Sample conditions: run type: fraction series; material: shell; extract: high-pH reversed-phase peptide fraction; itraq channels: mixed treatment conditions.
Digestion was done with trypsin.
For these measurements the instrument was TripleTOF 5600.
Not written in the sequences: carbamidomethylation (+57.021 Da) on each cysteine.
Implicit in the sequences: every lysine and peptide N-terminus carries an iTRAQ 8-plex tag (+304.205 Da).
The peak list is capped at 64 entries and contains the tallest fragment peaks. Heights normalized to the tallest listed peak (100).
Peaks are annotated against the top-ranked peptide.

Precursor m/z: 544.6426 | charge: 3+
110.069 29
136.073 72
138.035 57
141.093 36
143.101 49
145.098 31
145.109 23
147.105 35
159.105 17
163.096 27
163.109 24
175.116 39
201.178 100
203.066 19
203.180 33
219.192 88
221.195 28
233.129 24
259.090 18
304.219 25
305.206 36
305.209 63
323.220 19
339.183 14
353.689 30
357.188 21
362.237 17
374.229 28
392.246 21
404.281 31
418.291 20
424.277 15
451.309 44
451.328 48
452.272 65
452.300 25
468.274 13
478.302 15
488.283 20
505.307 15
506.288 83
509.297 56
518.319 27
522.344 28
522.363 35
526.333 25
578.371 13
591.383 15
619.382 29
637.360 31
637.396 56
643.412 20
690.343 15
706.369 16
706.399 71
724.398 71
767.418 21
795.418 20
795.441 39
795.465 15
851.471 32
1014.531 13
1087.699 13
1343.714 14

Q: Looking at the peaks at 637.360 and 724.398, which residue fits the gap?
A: Subtraction gives 87.038, which matches the residue mass of serine (S) (87.032).

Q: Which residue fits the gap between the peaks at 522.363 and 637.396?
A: The gap equals 115.033 and corresponds to aspartate (D), which has a residue mass of 115.027.

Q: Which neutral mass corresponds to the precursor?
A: 1630.906 Da, found by subtracting 1.00728 from the m/z and multiplying the difference by 3.

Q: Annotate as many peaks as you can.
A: 451.328 [y1+]; 509.297 [b2+]; 522.363 [y2+]; 619.382 [y3-H2O+]; 637.360 [b3+]; 637.396 [y3+]; 706.369 [b4-H2O+]; 706.399 [y4-H2O+]; 724.398 [b4+]; 795.441 [b5+]

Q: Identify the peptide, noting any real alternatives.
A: FGQSALSDAK
Confidence: 98%

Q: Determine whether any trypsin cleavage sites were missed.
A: None.

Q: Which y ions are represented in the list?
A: y1, y2 and y3.